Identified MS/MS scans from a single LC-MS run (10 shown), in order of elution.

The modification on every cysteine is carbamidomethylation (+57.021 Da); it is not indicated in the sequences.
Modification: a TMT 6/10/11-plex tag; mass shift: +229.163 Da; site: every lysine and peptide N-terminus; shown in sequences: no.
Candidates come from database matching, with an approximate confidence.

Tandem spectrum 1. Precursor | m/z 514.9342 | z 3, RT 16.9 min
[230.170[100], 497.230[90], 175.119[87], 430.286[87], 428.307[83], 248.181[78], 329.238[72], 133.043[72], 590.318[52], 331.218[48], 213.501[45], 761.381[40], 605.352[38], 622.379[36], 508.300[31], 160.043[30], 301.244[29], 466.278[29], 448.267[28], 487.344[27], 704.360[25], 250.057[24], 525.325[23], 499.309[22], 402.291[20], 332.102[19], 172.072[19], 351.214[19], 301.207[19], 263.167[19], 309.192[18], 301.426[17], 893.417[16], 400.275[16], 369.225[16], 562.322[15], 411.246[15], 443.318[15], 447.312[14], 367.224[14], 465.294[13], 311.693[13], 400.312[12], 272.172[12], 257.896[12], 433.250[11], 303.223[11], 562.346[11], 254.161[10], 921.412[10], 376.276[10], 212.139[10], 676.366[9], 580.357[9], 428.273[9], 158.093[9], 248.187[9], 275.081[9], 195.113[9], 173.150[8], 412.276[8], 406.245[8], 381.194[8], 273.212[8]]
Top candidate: TVCNGCPPPRR - 99%
Modified residues: only the fixed ones; Calculated monoisotopic mass: 1541.7758 Da; Species: Mus musculus; Stretches of unproven order: P9-R10
Fragment ions:
[230.170[100] = intact tag, 497.230[90] = n/a, 175.119[87] = y1+, 430.286[87] = b2+, 428.307[83] = n/a, 248.181[78] = n/a, 329.238[72] = n/a, 133.043[72] = immonium C(cam), 590.318[52] = b3+, 331.218[48] = b1+, 213.501[45] = n/a, 761.381[40] = b5+, 605.352[38] = y5-NH3+, 622.379[36] = y5+, 508.300[31] = y4-NH3+, 160.043[30] = n/a, 301.244[29] = n/a, 466.278[29] = n/a, 448.267[28] = internal PPPR, 487.344[27] = n/a, 704.360[25] = b4+, 250.057[24] = n/a, 525.325[23] = y4+, 499.309[22] = n/a, 402.291[20] = a2+, 332.102[19] = internal CNG, 172.072[19] = n/a, 351.214[19] = internal PPR, 301.207[19] = n/a, 263.167[19] = y4++, 309.192[18] = n/a, 301.426[17] = n/a, 893.417[16] = a6+, 400.275[16] = n/a, 369.225[16] = n/a, 562.322[15] = a3+, 411.246[15] = y3-NH3+, 443.318[15] = n/a, 447.312[14] = n/a, 367.224[14] = n/a, 465.294[13] = n/a, 311.693[13] = y5++, 400.312[12] = n/a, 272.172[12] = n/a, 257.896[12] = n/a, 433.250[11] = n/a, 303.223[11] = a1+, 562.346[11] = n/a, 254.161[10] = n/a, 921.412[10] = b6+, 376.276[10] = n/a, 212.139[10] = n/a, 676.366[9] = a4+, 580.357[9] = n/a, 428.273[9] = y3+, 158.093[9] = y1-NH3+, 248.187[9] = n/a, 275.081[9] = n/a, 195.113[9] = n/a, 173.150[8] = n/a, 412.276[8] = b2-H2O+, 406.245[8] = n/a, 381.194[8] = n/a, 273.212[8] = n/a]

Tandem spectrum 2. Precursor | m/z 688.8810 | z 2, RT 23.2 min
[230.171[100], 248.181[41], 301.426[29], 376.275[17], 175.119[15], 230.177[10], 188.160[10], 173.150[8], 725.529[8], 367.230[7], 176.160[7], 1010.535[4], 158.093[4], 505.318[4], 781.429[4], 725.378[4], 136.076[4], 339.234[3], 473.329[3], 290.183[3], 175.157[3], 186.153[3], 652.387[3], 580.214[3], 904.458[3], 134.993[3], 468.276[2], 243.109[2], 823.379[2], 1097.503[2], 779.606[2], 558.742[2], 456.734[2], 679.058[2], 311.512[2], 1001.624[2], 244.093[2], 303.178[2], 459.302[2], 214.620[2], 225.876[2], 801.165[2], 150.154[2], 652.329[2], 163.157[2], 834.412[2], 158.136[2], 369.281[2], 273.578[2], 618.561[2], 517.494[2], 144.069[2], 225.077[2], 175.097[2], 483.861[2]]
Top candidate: HTQEFEK - 90%
Modified residues: only the fixed ones; Calculated monoisotopic mass: 1375.7502 Da; Species: Mus musculus; Stretches of unproven order: none
Fragment ions:
[230.171[100] = intact tag, 248.181[41] = n/a, 301.426[29] = n/a, 376.275[17] = y1+, 175.119[15] = n/a, 230.177[10] = n/a, 188.160[10] = n/a, 173.150[8] = n/a, 725.529[8] = n/a, 367.230[7] = b1+, 176.160[7] = n/a, 1010.535[4] = y6+, 158.093[4] = n/a, 505.318[4] = y2+, 781.429[4] = y4+, 725.378[4] = b4+, 136.076[4] = n/a, 339.234[3] = a1+, 473.329[3] = n/a, 290.183[3] = n/a, 175.157[3] = n/a, 186.153[3] = n/a, 652.387[3] = y3+, 580.214[3] = n/a, 904.458[3] = n/a, 134.993[3] = n/a, 468.276[2] = b2+, 243.109[2] = n/a, 823.379[2] = n/a, 1097.503[2] = n/a, 779.606[2] = n/a, 558.742[2] = n/a, 456.734[2] = n/a, 679.058[2] = n/a, 311.512[2] = n/a, 1001.624[2] = n/a, 244.093[2] = n/a, 303.178[2] = n/a, 459.302[2] = n/a, 214.620[2] = n/a, 225.876[2] = n/a, 801.165[2] = n/a, 150.154[2] = n/a, 652.329[2] = n/a, 163.157[2] = n/a, 834.412[2] = n/a, 158.136[2] = n/a, 369.281[2] = n/a, 273.578[2] = n/a, 618.561[2] = n/a, 517.494[2] = n/a, 144.069[2] = n/a, 225.077[2] = n/a, 175.097[2] = n/a, 483.861[2] = n/a]

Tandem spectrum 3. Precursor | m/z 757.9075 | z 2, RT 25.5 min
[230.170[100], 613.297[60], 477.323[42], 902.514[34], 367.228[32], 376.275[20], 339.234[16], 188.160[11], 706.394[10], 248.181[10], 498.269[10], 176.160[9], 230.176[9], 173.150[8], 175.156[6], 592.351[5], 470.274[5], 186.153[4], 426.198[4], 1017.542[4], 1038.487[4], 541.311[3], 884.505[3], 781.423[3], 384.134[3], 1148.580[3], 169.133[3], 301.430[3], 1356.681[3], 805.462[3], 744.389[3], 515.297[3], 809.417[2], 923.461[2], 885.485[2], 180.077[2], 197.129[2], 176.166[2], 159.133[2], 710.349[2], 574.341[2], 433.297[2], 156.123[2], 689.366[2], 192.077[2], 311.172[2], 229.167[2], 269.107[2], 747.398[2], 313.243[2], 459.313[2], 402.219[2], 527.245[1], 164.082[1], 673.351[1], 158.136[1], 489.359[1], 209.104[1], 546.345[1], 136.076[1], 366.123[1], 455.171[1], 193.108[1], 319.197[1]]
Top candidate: HMDPVNDTK - 99%
Modified residues: only the fixed ones; Calculated monoisotopic mass: 1513.7965 Da; Species: Mus musculus; Stretches of unproven order: none
Fragment ions:
[230.170[100] = intact tag, 613.297[60] = b3+, 477.323[42] = y2+, 902.514[34] = y6+, 367.228[32] = b1+, 376.275[20] = y1+, 339.234[16] = a1+, 188.160[11] = n/a, 706.394[10] = y4+, 248.181[10] = n/a, 498.269[10] = b2+, 176.160[9] = n/a, 230.176[9] = n/a, 173.150[8] = n/a, 175.156[6] = n/a, 592.351[5] = y3+, 470.274[5] = a2+, 186.153[4] = n/a, 426.198[4] = internal DPVN, 1017.542[4] = y7+, 1038.487[4] = b7+, 541.311[3] = n/a, 884.505[3] = y6-H2O+, 781.423[3] = a5+, 384.134[3] = n/a, 1148.580[3] = y8+, 169.133[3] = internal PV-CO, 301.430[3] = n/a, 1356.681[3] = n/a, 805.462[3] = y5+, 744.389[3] = n/a, 515.297[3] = n/a, 809.417[2] = b5+, 923.461[2] = b6+, 885.485[2] = y6-NH3+, 180.077[2] = n/a, 197.129[2] = internal PV, 176.166[2] = n/a, 159.133[2] = n/a, 710.349[2] = b4+, 574.341[2] = y3-H2O+, 433.297[2] = n/a, 156.123[2] = n/a, 689.366[2] = y4-NH3+, 192.077[2] = n/a, 311.172[2] = internal PVN, 229.167[2] = n/a, 269.107[2] = n/a, 747.398[2] = n/a, 313.243[2] = n/a, 459.313[2] = y2-H2O+, 402.219[2] = n/a, 527.245[1] = internal PVNDT, 164.082[1] = n/a, 673.351[1] = n/a, 158.136[1] = n/a, 489.359[1] = n/a, 209.104[1] = n/a, 546.345[1] = n/a, 136.076[1] = n/a, 366.123[1] = n/a, 455.171[1] = n/a, 193.108[1] = n/a, 319.197[1] = n/a]

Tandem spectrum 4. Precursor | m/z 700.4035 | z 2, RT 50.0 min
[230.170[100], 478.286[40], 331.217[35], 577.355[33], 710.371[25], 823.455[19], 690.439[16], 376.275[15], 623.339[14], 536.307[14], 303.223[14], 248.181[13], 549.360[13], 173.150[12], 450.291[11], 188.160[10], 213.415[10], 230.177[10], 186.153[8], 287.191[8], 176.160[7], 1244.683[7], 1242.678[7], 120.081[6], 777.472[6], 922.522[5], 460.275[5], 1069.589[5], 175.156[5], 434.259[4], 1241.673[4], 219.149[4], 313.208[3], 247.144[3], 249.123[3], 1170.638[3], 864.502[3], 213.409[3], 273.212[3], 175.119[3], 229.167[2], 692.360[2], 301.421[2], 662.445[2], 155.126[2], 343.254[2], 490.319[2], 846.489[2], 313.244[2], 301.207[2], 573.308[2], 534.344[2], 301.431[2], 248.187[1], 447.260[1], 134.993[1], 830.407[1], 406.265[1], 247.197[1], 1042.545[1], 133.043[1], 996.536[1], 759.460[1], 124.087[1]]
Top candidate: TFVLSSCK - 99%
Modified residues: only the fixed ones; Calculated monoisotopic mass: 1398.7947 Da; Species: Mus musculus; Stretches of unproven order: none
Fragment ions:
[230.170[100] = intact tag, 478.286[40] = b2+, 331.217[35] = b1+, 577.355[33] = b3+, 710.371[25] = y4+, 823.455[19] = y5+, 690.439[16] = b4+, 376.275[15] = y1+, 623.339[14] = y3+, 536.307[14] = y2+, 303.223[14] = a1+, 248.181[13] = n/a, 549.360[13] = a3+, 173.150[12] = n/a, 450.291[11] = a2+, 188.160[10] = n/a, 213.415[10] = n/a, 230.177[10] = n/a, 186.153[8] = n/a, 287.191[8] = n/a, 176.160[7] = n/a, 1244.683[7] = n/a, 1242.678[7] = n/a, 120.081[6] = immonium F, 777.472[6] = b5+, 922.522[5] = y6+, 460.275[5] = b2-H2O+, 1069.589[5] = y7+, 175.156[5] = n/a, 434.259[4] = n/a, 1241.673[4] = n/a, 219.149[4] = internal FV-CO, 313.208[3] = n/a, 247.144[3] = internal FV, 249.123[3] = n/a, 1170.638[3] = n/a, 864.502[3] = b6+, 213.409[3] = n/a, 273.212[3] = n/a, 175.119[3] = n/a, 229.167[2] = n/a, 692.360[2] = y4-H2O+, 301.421[2] = n/a, 662.445[2] = a4+, 155.126[2] = n/a, 343.254[2] = n/a, 490.319[2] = n/a, 846.489[2] = b6-H2O+, 313.244[2] = n/a, 301.207[2] = n/a, 573.308[2] = n/a, 534.344[2] = n/a, 301.431[2] = n/a, 248.187[1] = n/a, 447.260[1] = internal FVLS, 134.993[1] = n/a, 830.407[1] = n/a, 406.265[1] = n/a, 247.197[1] = n/a, 1042.545[1] = n/a, 133.043[1] = immonium C(cam), 996.536[1] = n/a, 759.460[1] = b5-H2O+, 124.087[1] = n/a]

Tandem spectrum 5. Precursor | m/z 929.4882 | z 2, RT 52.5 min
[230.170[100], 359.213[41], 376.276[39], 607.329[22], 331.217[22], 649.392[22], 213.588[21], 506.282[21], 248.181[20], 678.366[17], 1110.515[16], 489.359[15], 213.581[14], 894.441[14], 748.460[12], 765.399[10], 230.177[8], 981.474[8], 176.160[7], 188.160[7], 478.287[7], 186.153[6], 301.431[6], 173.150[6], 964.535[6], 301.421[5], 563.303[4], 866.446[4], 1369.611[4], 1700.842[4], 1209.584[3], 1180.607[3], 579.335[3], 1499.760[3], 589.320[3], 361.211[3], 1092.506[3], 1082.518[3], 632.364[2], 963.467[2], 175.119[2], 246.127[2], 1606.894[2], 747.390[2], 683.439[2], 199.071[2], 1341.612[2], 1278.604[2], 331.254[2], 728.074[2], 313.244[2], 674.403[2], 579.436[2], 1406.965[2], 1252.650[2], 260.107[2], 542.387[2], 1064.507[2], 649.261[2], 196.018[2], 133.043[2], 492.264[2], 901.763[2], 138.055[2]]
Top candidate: EFTASESEVCIK - 99%
Modified residues: only the fixed ones; Calculated monoisotopic mass: 1856.9596 Da; Species: Mus musculus; Stretches of unproven order: none
Fragment ions:
[230.170[100] = intact tag, 359.213[41] = b1+, 376.276[39] = y1+, 607.329[22] = b3+, 331.217[22] = a1+, 649.392[22] = y3+, 213.588[21] = n/a, 506.282[21] = b2+, 248.181[20] = n/a, 678.366[17] = b4+, 1110.515[16] = b8+, 489.359[15] = y2+, 213.581[14] = n/a, 894.441[14] = b6+, 748.460[12] = y4+, 765.399[10] = b5+, 230.177[8] = n/a, 981.474[8] = b7+, 176.160[7] = n/a, 188.160[7] = n/a, 478.287[7] = a2+, 186.153[6] = n/a, 301.431[6] = n/a, 173.150[6] = n/a, 964.535[6] = y6+, 301.421[5] = n/a, 563.303[4] = n/a, 866.446[4] = a6+, 1369.611[4] = b10+, 1700.842[4] = n/a, 1209.584[3] = b9+, 1180.607[3] = y8+, 579.335[3] = a3+, 1499.760[3] = y11+, 589.320[3] = b3-H2O+, 361.211[3] = n/a, 1092.506[3] = b8-H2O+, 1082.518[3] = a8+, 632.364[2] = y3-NH3+, 963.467[2] = b7-H2O+, 175.119[2] = n/a, 246.127[2] = n/a, 1606.894[2] = n/a, 747.390[2] = b5-H2O+, 683.439[2] = n/a, 199.071[2] = n/a, 1341.612[2] = a10+, 1278.604[2] = n/a, 331.254[2] = n/a, 728.074[2] = n/a, 313.244[2] = n/a, 674.403[2] = n/a, 579.436[2] = n/a, 1406.965[2] = n/a, 1252.650[2] = n/a, 260.107[2] = internal VC, 542.387[2] = n/a, 1064.507[2] = n/a, 649.261[2] = n/a, 196.018[2] = n/a, 133.043[2] = immonium C(cam), 492.264[2] = n/a, 901.763[2] = n/a, 138.055[2] = n/a]

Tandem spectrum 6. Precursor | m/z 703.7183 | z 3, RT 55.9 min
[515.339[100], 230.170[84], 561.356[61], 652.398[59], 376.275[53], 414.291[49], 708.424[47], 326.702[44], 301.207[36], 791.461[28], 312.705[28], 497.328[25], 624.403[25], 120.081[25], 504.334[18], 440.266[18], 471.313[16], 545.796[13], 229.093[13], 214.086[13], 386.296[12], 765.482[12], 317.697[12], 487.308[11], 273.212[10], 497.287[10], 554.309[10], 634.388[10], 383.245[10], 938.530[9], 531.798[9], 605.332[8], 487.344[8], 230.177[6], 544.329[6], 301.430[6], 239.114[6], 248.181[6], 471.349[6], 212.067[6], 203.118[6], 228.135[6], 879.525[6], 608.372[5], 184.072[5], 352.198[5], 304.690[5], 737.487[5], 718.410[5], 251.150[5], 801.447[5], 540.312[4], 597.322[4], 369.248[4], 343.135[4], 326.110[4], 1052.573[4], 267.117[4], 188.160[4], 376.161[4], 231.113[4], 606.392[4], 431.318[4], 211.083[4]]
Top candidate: AITHLNNNFM(+15.99)FGQK - 99%
Modified residues: oxidation on M10; Calculated monoisotopic mass: 2108.1243 Da; Species: Mus musculus; Stretches of unproven order: F9-M10
Fragment ions:
[515.339[100] = b3+, 230.170[84] = intact tag, 561.356[61] = y3+, 652.398[59] = b4+, 376.275[53] = y1+, 414.291[49] = b2+, 708.424[47] = y4+, 326.702[44] = b4++, 301.207[36] = b1+, 791.461[28] = y5-CH4SO+, 312.705[28] = n/a, 497.328[25] = b3-H2O+, 624.403[25] = a4+, 120.081[25] = immonium F, 504.334[18] = y2+, 440.266[18] = b6++, 471.313[16] = n/a, 545.796[13] = b8-NH3++, 229.093[13] = internal NN, 214.086[13] = n/a, 386.296[12] = a2+, 765.482[12] = b5+, 317.697[12] = b4-H2O++, 487.308[11] = y2-NH3+, 273.212[10] = a1+, 497.287[10] = b7++, 554.309[10] = b8++, 634.388[10] = b4-H2O+, 383.245[10] = b5++, 938.530[9] = y6-CH4SO+, 531.798[9] = n/a, 605.332[8] = n/a, 487.344[8] = a3+, 230.177[6] = n/a, 544.329[6] = y3-NH3+, 301.430[6] = n/a, 239.114[6] = internal TH, 248.181[6] = n/a, 471.349[6] = n/a, 212.067[6] = n/a, 203.118[6] = n/a, 228.135[6] = internal LN, 879.525[6] = b6+, 608.372[5] = n/a, 184.072[5] = n/a, 352.198[5] = internal ITH, 304.690[5] = n/a, 737.487[5] = a5+, 718.410[5] = n/a, 251.150[5] = internal HL, 801.447[5] = n/a, 540.312[4] = n/a, 597.322[4] = n/a, 369.248[4] = n/a, 343.135[4] = internal NNN, 326.110[4] = n/a, 1052.573[4] = y7-CH4SO+, 267.117[4] = n/a, 188.160[4] = n/a, 376.161[4] = internal NNF, 231.113[4] = n/a, 606.392[4] = n/a, 431.318[4] = n/a, 211.083[4] = n/a]

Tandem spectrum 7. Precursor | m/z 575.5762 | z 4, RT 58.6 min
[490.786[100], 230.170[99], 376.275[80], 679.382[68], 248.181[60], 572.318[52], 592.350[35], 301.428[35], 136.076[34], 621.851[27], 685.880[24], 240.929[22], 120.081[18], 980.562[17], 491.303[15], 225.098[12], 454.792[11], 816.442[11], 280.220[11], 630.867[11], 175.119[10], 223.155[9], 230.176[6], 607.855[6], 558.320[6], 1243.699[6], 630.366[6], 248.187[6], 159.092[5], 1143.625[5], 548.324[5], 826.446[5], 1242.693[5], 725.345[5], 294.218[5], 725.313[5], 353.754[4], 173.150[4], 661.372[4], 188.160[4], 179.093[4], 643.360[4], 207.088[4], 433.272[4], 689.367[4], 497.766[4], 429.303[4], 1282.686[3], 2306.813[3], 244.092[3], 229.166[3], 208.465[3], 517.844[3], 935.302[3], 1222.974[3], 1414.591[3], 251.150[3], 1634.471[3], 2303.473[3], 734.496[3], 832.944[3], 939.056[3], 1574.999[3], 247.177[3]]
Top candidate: KFMDYVQLHSTDK - 99%
Modified residues: only the fixed ones; Calculated monoisotopic mass: 2298.2651 Da; Species: Mus musculus; Stretches of unproven order: none
Fragment ions:
[490.786[100] = b4++, 230.170[99] = intact tag, 376.275[80] = y1+, 679.382[68] = y4+, 248.181[60] = n/a, 572.318[52] = b5++, 592.350[35] = y3+, 301.428[35] = n/a, 136.076[34] = immonium Y, 621.851[27] = b6++, 685.880[24] = b7++, 240.929[22] = n/a, 120.081[18] = immonium F, 980.562[17] = b4+, 491.303[15] = y2+, 225.098[12] = internal HS, 454.792[11] = n/a, 816.442[11] = y5+, 280.220[11] = n/a, 630.867[11] = n/a, 175.119[10] = n/a, 223.155[9] = internal LH-CO, 230.176[6] = n/a, 607.855[6] = n/a, 558.320[6] = n/a, 1243.699[6] = b6+ iso1, 630.366[6] = n/a, 248.187[6] = n/a, 159.092[5] = n/a, 1143.625[5] = b5+, 548.324[5] = n/a, 826.446[5] = n/a, 1242.693[5] = b6+, 725.345[5] = n/a, 294.218[5] = b1++, 725.313[5] = n/a, 353.754[4] = n/a, 173.150[4] = n/a, 661.372[4] = y4-H2O+, 188.160[4] = n/a, 179.093[4] = n/a, 643.360[4] = n/a, 207.088[4] = internal HS-H2O, 433.272[4] = b3++, 689.367[4] = n/a, 497.766[4] = n/a, 429.303[4] = n/a, 1282.686[3] = n/a, 2306.813[3] = n/a, 244.092[3] = n/a, 229.166[3] = n/a, 208.465[3] = n/a, 517.844[3] = n/a, 935.302[3] = n/a, 1222.974[3] = n/a, 1414.591[3] = n/a, 251.150[3] = internal LH, 1634.471[3] = n/a, 2303.473[3] = n/a, 734.496[3] = b2+, 832.944[3] = n/a, 939.056[3] = n/a, 1574.999[3] = n/a, 247.177[3] = n/a]

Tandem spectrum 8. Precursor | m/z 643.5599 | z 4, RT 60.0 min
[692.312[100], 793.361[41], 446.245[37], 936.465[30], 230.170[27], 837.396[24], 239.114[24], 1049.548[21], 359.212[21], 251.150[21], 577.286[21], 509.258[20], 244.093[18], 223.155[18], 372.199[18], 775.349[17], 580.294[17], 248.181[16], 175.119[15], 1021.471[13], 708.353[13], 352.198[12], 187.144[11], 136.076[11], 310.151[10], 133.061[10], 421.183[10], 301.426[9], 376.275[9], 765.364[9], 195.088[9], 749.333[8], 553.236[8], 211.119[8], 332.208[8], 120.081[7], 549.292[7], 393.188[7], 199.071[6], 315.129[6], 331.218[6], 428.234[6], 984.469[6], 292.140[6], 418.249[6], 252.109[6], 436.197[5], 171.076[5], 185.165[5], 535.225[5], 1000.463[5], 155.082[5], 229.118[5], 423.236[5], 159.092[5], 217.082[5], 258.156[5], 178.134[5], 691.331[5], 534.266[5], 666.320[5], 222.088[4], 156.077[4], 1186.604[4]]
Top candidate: ESMDTIDQATHLVEQAHNM(+15.99)R - 90%
Modified residues: oxidation on M19; Calculated monoisotopic mass: 2570.2056 Da; Species: Mus musculus; Stretches of unproven order: I6-D7, Q8-L12, V13-H17, N18-M19
Fragment ions:
[692.312[100] = b4+, 793.361[41] = b5+, 446.245[37] = b2+, 936.465[30] = y8-CH4SO+, 230.170[27] = intact tag, 837.396[24] = y7-CH4SO+, 239.114[24] = n/a, 1049.548[21] = y9-CH4SO+, 359.212[21] = b1+, 251.150[21] = n/a, 577.286[21] = b3+, 509.258[20] = y4-CH4SO+, 244.093[18] = n/a, 223.155[18] = n/a, 372.199[18] = y3-CH4SO+, 775.349[17] = b5-H2O+, 580.294[17] = y5-CH4SO+, 248.181[16] = n/a, 175.119[15] = y1+, 1021.471[13] = b7+, 708.353[13] = y6-CH4SO+, 352.198[12] = internal THL, 187.144[11] = n/a, 136.076[11] = n/a, 310.151[10] = internal ATH, 133.061[10] = n/a, 421.183[10] = n/a, 301.426[9] = n/a, 376.275[9] = n/a, 765.364[9] = a5+, 195.088[9] = n/a, 749.333[8] = n/a, 553.236[8] = n/a, 211.119[8] = n/a, 332.208[8] = n/a, 120.081[7] = n/a, 549.292[7] = a3+, 393.188[7] = n/a, 199.071[6] = n/a, 315.129[6] = internal DQA, 331.218[6] = a1+, 428.234[6] = b2-H2O+, 984.469[6] = n/a, 292.140[6] = internal ATH-H2O, 418.249[6] = a2+, 252.109[6] = n/a, 436.197[5] = y3+, 171.076[5] = n/a, 185.165[5] = n/a, 535.225[5] = n/a, 1000.463[5] = y8+, 155.082[5] = n/a, 229.118[5] = n/a, 423.236[5] = internal ATHL, 159.092[5] = n/a, 217.082[5] = n/a, 258.156[5] = y2-CH4SO+, 178.134[5] = n/a, 691.331[5] = n/a, 534.266[5] = n/a, 666.320[5] = n/a, 222.088[4] = n/a, 156.077[4] = n/a, 1186.604[4] = y10-CH4SO+]

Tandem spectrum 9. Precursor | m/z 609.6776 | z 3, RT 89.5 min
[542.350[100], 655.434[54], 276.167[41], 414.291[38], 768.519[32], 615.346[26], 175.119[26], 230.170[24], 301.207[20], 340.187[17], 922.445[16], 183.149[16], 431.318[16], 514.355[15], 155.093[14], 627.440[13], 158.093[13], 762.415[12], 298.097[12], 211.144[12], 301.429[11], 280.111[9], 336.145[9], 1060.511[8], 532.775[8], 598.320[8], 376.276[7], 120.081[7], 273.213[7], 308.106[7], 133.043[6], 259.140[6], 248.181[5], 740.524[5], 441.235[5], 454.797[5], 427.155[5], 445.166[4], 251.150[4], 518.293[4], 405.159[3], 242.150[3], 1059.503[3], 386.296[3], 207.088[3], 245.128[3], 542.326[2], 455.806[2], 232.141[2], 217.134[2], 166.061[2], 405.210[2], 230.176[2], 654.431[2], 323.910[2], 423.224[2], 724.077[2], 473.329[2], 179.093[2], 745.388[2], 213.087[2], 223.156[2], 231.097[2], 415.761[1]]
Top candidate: ALQLLHCFPLETR - 99%
Modified residues: only the fixed ones; Calculated monoisotopic mass: 1826.0076 Da; Species: Mus musculus; Stretches of unproven order: none
Fragment ions:
[542.350[100] = b3+, 655.434[54] = b4+, 276.167[41] = y2+, 414.291[38] = b2+, 768.519[32] = b5+, 615.346[26] = y5+, 175.119[26] = y1+, 230.170[24] = intact tag, 301.207[20] = b1+, 340.187[17] = internal PLE, 922.445[16] = y7+, 183.149[16] = internal PL-CO, 431.318[16] = n/a, 514.355[15] = a3+, 155.093[14] = n/a, 627.440[13] = a4+, 158.093[13] = y1-NH3+, 762.415[12] = y6+, 298.097[12] = internal HC, 211.144[12] = internal PL, 301.429[11] = n/a, 280.111[9] = internal CF-CO, 336.145[9] = n/a, 1060.511[8] = n/a, 532.775[8] = n/a, 598.320[8] = y5-NH3+, 376.276[7] = n/a, 120.081[7] = immonium F, 273.213[7] = a1+, 308.106[7] = internal CF, 133.043[6] = immonium C(cam), 259.140[6] = y2-NH3+, 248.181[5] = n/a, 740.524[5] = a5+, 441.235[5] = internal PLET, 454.797[5] = n/a, 427.155[5] = n/a, 445.166[4] = internal HCF, 251.150[4] = internal LH, 518.293[4] = y4+, 405.159[3] = internal CFP, 242.150[3] = internal LQ, 1059.503[3] = y8+, 386.296[3] = a2+, 207.088[3] = n/a, 245.128[3] = internal FP, 542.326[2] = n/a, 455.806[2] = n/a, 232.141[2] = n/a, 217.134[2] = internal FP-CO, 166.061[2] = n/a, 405.210[2] = y3+, 230.176[2] = n/a, 654.431[2] = n/a, 323.910[2] = n/a, 423.224[2] = n/a, 724.077[2] = n/a, 473.329[2] = n/a, 179.093[2] = n/a, 745.388[2] = y6-NH3+, 213.087[2] = internal ET-H2O, 223.156[2] = internal LH-CO, 231.097[2] = internal ET, 415.761[1] = n/a]

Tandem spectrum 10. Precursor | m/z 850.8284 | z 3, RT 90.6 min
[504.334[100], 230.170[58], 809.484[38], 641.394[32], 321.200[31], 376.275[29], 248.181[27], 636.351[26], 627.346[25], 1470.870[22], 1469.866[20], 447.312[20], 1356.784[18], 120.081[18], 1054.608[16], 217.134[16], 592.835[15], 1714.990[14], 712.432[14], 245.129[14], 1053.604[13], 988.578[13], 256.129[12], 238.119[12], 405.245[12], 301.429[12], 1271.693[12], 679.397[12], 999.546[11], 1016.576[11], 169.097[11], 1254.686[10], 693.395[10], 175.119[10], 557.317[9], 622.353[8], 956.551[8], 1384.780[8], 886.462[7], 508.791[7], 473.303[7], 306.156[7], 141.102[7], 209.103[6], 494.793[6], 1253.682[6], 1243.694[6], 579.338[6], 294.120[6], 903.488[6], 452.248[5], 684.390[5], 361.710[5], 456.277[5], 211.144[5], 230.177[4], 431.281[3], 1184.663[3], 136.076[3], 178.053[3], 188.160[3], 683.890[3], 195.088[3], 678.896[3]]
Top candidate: SRPEGFLPASLLPFPAHGAK - 99%
Modified residues: only the fixed ones; Calculated monoisotopic mass: 2549.4524 Da; Species: Mus musculus; Stretches of unproven order: S1-R2, P3-F6
Fragment ions:
[504.334[100] = y3+, 230.170[58] = intact tag, 809.484[38] = y6+, 641.394[32] = y4+, 321.200[31] = y4++, 376.275[29] = y1+, 248.181[27] = n/a, 636.351[26] = b10++, 627.346[25] = b10-H2O++, 1470.870[22] = n/a, 1469.866[20] = n/a, 447.312[20] = y2+, 1356.784[18] = a11+, 120.081[18] = immonium F, 1054.608[16] = y8+ iso1, 217.134[16] = internal PF-CO, 592.835[15] = b9++, 1714.990[14] = n/a, 712.432[14] = y5+, 245.129[14] = internal PF, 1053.604[13] = y8+, 988.578[13] = a7+, 256.129[12] = internal PAS, 238.119[12] = internal PAS-H2O, 405.245[12] = y6++, 301.429[12] = n/a, 1271.693[12] = b10+, 679.397[12] = n/a, 999.546[11] = b7-NH3+, 1016.576[11] = b7+, 169.097[11] = internal PA, 1254.686[10] = n/a, 693.395[10] = y18+++, 175.119[10] = n/a, 557.317[9] = b8++, 622.353[8] = n/a, 956.551[8] = y7+, 1384.780[8] = b11+, 886.462[7] = b6-NH3+, 508.791[7] = b7++, 473.303[7] = b2+, 306.156[7] = internal PAH, 141.102[7] = internal PA-CO, 209.103[6] = internal AH, 494.793[6] = n/a, 1253.682[6] = b10-H2O+, 1243.694[6] = a10+, 579.338[6] = n/a, 294.120[6] = n/a, 903.488[6] = b6+, 452.248[5] = b6++, 684.390[5] = n/a, 361.710[5] = n/a, 456.277[5] = b2-NH3+, 211.144[5] = internal LP, 230.177[4] = n/a, 431.281[3] = n/a, 1184.663[3] = b9+, 136.076[3] = n/a, 178.053[3] = n/a, 188.160[3] = n/a, 683.890[3] = b11-H2O++, 195.088[3] = internal HG, 678.896[3] = n/a]

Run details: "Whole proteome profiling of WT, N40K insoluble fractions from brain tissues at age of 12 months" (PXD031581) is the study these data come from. Organism(s): Mus musculus. Hippocampus extracted with RIPA; insoluble pellet in 8 M urea/2% SDS, in-gel digestion, TMT labeling, basic pH RP-HPLC into 80 fractions, 2.5 h C18 nanoLC gradient, Q Exactive HF data-dependent MS/MS. Recorded for this sample: run type: fraction series; material: hippocampus; time: 12 months of age; extract: RIPA-insoluble fraction (8 M urea, 2% SDS); tmt mix: wild type and N40K transgenic; fraction: 33. The digestion used trypsin. Fragmentation: HCD; instrument: Q Exactive HF.